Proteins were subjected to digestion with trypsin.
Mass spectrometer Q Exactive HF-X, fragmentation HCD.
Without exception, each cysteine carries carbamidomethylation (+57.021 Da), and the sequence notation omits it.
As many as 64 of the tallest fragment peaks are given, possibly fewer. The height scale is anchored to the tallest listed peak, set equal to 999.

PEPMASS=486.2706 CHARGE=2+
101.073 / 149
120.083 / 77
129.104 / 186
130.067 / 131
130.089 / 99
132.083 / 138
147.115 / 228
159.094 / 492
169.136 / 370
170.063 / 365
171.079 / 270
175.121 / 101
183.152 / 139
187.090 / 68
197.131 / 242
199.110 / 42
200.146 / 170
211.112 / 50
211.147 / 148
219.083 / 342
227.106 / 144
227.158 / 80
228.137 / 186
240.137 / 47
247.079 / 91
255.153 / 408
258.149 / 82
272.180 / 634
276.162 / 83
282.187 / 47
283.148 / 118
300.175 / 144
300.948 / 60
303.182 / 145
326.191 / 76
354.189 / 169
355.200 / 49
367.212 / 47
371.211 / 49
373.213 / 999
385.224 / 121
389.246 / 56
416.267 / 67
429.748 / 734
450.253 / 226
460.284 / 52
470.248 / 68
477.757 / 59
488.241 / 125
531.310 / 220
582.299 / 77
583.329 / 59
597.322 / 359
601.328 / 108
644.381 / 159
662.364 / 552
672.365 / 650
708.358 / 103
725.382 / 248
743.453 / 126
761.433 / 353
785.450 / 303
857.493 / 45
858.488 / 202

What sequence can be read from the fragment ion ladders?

Precursor (2+) at m/z 486.2706: neutral mass 970.527 Da.

The y-ion series, read from the C-terminus, with a start of 19.018 (water plus a proton):
y1 147.115: +128.097 = K
y2 276.162: +129.047 = E
y3 373.213: +97.051 = P
y4 488.241: +115.028 = D
y5 601.328: +113.087 = L/I
y6 672.365: +71.037 = A
y7 785.450: +113.085 = L/I
Remainder from the last y ion to MH+: 186.08 = W

b ions in order from the N-terminus, measured from a proton (1.007):
b2 300.175: +299.168 = a gap consistent with L/I + W
b3 371.211: +71.036 = A

The matching sequence is WLALDPEK, which has a calculated mass of 970.512 Da. The ladders do not distinguish L from I.

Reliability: confident
Interpreted peaks: 373.213 y3 | 672.365 y6 | 272.180 a2 | 159.094 W immonium | 785.450 y7 | 147.115 y1 | 129.104 y1-H2O | 300.175 b2 | 488.241 y4 | 601.328 y5 | 130.089 y1-NH3 | 276.162 y2 | 258.149 y2-H2O | 477.757 prec-NH3++ | 355.200 y3-H2O | 371.211 b3
Probable second peptide in the scan: DMQFFGAR/2 at m/z 486.23, with 175.121 y1 | 247.079 b2 | 303.182 y3 | 450.253 y4 | 597.322 y5 | 725.382 y6